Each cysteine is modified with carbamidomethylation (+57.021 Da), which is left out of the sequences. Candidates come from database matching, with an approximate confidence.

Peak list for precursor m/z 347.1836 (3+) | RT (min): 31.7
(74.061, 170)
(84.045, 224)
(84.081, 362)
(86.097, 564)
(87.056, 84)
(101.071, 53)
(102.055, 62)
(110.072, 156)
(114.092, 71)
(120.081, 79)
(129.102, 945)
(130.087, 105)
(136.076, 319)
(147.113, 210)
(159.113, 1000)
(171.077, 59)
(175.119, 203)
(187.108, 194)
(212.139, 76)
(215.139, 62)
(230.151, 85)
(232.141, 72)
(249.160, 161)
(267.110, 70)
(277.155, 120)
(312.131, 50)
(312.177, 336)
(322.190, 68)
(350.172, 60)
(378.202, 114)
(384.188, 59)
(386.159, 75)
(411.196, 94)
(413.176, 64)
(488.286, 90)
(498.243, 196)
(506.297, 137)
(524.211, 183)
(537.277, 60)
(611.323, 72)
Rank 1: QSNVIADHR (confident)
Elemental formula: C42H70N16O15; Calculated monoisotopic mass: 1038.5207 Da; Explained intensity: 28%; Bond coverage: 4 of 8; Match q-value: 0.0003; Protein: YLP motif-containing protein 1 (YLPM1, P49750); Position in protein: 1699-1707; Observed mass: 1038.529 Da
Marked peaks:
175.119 y1
312.177 y2
498.243 y4
611.323 y5
312.131 b3-18
411.196 b4-18
101.071 a1
84.045 Imm-Q-17
86.097 Imm-L/I
87.056 Imm-N
110.072 Imm-H

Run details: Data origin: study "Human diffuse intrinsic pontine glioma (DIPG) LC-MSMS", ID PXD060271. Organism(s): Homo sapiens. Protein cleavage by trypsin. Mass spectrometer: Q Exactive HF. Fragmentation method: HCD.